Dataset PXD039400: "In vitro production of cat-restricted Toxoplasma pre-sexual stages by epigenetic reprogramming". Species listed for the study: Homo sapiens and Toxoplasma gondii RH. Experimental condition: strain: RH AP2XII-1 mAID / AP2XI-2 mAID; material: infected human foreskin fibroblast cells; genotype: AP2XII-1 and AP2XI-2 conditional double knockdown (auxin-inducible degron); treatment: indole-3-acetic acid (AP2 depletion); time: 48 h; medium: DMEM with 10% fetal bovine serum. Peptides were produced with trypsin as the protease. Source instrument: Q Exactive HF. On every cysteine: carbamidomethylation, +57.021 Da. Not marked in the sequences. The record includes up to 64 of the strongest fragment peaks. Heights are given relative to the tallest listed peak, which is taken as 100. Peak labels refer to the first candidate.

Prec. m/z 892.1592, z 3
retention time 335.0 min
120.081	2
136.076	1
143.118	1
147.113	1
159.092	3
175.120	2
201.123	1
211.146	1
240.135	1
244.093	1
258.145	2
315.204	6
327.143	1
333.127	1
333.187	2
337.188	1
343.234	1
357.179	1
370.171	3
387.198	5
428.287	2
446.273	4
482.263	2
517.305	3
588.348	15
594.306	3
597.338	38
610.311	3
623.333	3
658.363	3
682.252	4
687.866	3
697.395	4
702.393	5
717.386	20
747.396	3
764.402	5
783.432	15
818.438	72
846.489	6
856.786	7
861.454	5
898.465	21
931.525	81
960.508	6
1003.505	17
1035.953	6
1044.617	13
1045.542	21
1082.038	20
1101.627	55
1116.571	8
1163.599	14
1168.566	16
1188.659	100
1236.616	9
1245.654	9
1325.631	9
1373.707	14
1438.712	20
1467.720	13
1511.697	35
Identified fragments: y1 +R = 175.12 | y3 +SA = 333.19 | y4 +L = 446.27 | y5 +A = 517.31 | y6 +A = 588.35 | y7 +E = 717.39 | y8 +T = 818.44 | y9 +L = 931.53 | y10 +I = 1044.62 | y11 +G = 1101.63 | y12 +S = 1188.66 | b3 +GIS = 258.15 | b7 = 764.40 | b8 +P = 861.45 | b12 = 1245.65 | b12++ = 623.33 | b13 +Q = 1373.71 | b3-H2O = 240.14 | b5-NH3 = 482.26 | b6-NH3 = 610.31 | a2 = 143.12 | int(IS) = 201.12 | int(DQ) = 244.09 | int(DQL) = 357.18
Best match: GISIQQHPGLVDQLSGILTEAALSAR
Match confidence: secure, 99%
Modified residues: none
Monoisotopic mass: 2673.4450 Da
Error: +4.0 ppm
Matched intensity: 56%
Bonds covered: 16 of 25
Taxon: Toxoplasma gondii
Order taken from the database: G1-S3, I4-H7, G9-D12, S24-A25